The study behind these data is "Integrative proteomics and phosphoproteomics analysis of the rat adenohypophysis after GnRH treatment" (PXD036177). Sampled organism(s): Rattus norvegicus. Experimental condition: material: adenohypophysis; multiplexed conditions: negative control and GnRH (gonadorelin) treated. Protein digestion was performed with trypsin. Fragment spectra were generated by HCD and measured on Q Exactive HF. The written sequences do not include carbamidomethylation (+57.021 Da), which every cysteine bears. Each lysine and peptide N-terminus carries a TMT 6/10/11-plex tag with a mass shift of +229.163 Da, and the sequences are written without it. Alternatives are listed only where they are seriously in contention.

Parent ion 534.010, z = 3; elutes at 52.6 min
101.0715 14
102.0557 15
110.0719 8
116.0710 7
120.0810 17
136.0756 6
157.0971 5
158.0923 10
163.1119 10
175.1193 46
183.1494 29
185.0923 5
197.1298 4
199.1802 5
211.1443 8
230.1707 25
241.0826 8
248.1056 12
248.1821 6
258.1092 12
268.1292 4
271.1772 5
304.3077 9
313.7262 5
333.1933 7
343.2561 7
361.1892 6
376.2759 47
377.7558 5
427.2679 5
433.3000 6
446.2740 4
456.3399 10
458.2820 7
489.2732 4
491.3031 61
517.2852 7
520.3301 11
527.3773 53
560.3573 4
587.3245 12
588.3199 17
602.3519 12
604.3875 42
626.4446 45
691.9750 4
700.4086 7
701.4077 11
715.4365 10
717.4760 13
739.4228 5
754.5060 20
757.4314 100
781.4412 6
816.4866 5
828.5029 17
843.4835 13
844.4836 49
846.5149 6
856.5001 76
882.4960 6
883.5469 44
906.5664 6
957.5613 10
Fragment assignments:
| m/z | ion |
|---|---|
| 101.0715 | imm Q |
| 102.0557 | imm E |
| 230.1707 | intact tag |
| 343.2561 | b1 |
| 376.2759 | y1 |
| 456.3399 | b2 |
| 491.3031 | y2 |
| 527.3773 | b3 |
| 604.3875 | y3 |
| 626.4446 | b4 |
| 717.4760 | y4 |
| 754.5060 | b5 |
| 828.5029 | y5-H2O |
| 846.5149 | y5 |
| 883.5469 | b6 |
Suggested sequence: LLAVQELLDK, 99%
Elemental formula: C68[13C]8H132N14[15N]2O20; Calculated monoisotopic mass: 1599.0013 Da; Share of listed intensity explained: 40%; Backbone bonds with an ion: 9 of 9; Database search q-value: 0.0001; From protein: Endonuclease/exonuclease/phosphatase family domain-containing protein 1 (Eepd1, Q5XI74); Position in protein: 296-305; Measured neutral mass: 1599.008 Da